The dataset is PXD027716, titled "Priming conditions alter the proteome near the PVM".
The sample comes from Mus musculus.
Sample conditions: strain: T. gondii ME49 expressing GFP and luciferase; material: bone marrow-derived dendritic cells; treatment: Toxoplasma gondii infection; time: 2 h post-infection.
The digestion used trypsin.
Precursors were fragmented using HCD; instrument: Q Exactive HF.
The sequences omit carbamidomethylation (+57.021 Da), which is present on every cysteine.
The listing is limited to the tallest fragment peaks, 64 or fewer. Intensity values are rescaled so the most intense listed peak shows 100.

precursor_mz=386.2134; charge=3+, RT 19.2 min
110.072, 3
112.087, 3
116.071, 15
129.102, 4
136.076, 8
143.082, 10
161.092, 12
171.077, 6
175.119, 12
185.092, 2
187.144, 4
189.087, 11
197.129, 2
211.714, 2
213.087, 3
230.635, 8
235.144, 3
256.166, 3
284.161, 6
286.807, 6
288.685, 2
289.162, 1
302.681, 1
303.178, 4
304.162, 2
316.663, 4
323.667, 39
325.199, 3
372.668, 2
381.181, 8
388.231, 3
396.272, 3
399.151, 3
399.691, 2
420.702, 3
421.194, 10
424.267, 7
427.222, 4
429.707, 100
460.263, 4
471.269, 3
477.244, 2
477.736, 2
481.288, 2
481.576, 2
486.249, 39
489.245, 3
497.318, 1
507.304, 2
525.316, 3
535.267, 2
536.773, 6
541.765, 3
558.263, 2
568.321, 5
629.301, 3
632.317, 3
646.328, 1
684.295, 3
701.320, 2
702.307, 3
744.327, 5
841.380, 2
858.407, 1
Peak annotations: y1 +R (175.119) | y2 +N (289.162) | y3 +V (388.231) | y4 +M[+15.9949] (535.267) | y5 +P (632.317) | y5^2+ (316.663) | b3 +RPA (325.199) | b4 +V (424.267) | b5 +T (525.316) | y4-CH4SO (471.269) | y5-CH4SO (568.321) | b5-H2O (507.304) | b6-H2O^2+ (302.681) | b6-NH3^2+ (303.178) | a4 (396.272) | a5 (497.318) | imm. R-NH3 (112.087)
Peptide call: RPAVTPM[+15.9949]VNR
Confidence: probable, 90%
Chemical formula: C48H85N17O14S | Theoretical neutral mass: 1155.6183 Da | Precursor mass error: +0.1 ppm | Bonds covered: 7 of 9 | Protein match: Ubiquitin carboxyl-terminal hydrolase 8 (Usp8, Q80U87) | Protein's organism: Mus musculus | Order taken from the database: R1-A3